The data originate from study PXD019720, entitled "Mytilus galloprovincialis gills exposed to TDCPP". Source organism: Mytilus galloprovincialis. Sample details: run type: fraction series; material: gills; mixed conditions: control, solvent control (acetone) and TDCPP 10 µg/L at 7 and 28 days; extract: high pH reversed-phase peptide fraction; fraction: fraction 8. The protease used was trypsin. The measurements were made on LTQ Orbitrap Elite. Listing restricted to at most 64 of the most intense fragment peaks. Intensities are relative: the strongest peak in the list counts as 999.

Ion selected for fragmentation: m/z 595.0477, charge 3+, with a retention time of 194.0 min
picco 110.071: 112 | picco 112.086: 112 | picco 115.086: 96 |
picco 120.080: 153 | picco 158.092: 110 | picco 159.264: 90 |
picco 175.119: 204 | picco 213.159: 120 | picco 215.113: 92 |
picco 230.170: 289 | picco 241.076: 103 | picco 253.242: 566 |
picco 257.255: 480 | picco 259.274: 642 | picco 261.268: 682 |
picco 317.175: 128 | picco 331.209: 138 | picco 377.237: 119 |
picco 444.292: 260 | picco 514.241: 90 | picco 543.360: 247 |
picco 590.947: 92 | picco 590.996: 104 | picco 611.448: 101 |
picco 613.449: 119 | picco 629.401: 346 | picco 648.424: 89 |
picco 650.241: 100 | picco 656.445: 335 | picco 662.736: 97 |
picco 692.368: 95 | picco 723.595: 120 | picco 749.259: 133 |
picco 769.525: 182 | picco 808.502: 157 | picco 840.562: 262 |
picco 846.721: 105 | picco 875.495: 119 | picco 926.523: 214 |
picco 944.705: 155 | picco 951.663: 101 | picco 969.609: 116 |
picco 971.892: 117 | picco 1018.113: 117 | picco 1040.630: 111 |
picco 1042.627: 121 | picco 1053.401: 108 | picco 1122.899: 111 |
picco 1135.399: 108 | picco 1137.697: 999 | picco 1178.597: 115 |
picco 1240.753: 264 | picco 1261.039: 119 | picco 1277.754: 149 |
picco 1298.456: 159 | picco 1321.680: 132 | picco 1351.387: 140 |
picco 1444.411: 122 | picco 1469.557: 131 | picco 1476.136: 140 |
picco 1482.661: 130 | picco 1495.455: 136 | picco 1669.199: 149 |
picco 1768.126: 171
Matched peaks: y1 +R = 175.119; y3 +VG = 331.209; y4 +L = 444.292; y5 +V = 543.360; y6 +L = 656.445; y7 +I = 769.525; y8 +A = 840.562; y9 +E = 969.609; y10 +A = 1040.630; y11 +P = 1137.697; b1 +(tmt)-F = 377.237; b9 = 1240.753; y1-17 = 158.092; y2-17 = 215.113; b3-17 = 629.401; b6-17 = 926.523; Imm-R-17 = 112.086; Imm-F = 120.080; cleaved tag = 230.170
Shortlist:
#1 (tmt)-FLRPAEAILVLVGR (prob. 90%)
Chemical formula: C81[13C]4H144N21[15N]O19; Theoretical neutral mass: 1782.1083 Da; Precursor error: +7.3 ppm; Explained intensity: 38%; Bonds covered: 11 of 13; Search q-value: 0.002; Species: Mytilus galloprovincialis; Measured neutral mass: 1782.121 Da; Residues whose order the peaks leave open: L2-R3, V12-G13